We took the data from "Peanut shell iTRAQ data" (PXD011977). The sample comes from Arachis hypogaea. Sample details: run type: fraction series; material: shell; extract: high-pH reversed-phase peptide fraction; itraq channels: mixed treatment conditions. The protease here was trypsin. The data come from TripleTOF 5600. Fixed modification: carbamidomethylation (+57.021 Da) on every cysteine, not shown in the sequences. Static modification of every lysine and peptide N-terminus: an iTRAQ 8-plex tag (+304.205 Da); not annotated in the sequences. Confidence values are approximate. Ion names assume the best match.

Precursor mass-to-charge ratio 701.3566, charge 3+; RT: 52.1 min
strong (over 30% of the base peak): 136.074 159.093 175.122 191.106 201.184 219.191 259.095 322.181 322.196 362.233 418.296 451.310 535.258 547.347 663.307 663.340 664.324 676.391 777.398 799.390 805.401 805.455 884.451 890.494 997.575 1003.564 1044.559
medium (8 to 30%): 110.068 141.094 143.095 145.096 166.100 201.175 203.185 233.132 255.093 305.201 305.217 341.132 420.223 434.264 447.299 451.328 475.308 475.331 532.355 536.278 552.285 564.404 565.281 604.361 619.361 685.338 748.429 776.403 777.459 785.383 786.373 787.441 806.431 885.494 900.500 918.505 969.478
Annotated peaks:
* 175.122 = y1 +R
* 322.196 = y2 +F
* 565.281 = y5 +GAN[Deamidated]
* 799.390 = y7 +YA
* 969.478 = y9 +AV
* 418.296 = b1 +I
* 547.347 = b2 +E
* 676.391 = b3 +E
* 918.505 = b5 +EL
* 900.500 = b5-H2O
* 1044.559 = b7-H2O
* 136.074 = imm(Y)
* 305.217 = cleaved tag
Proposed peptides: {"IEEELGSAAVYAGAN[Deamidated]FR": "more likely than not, 70%"}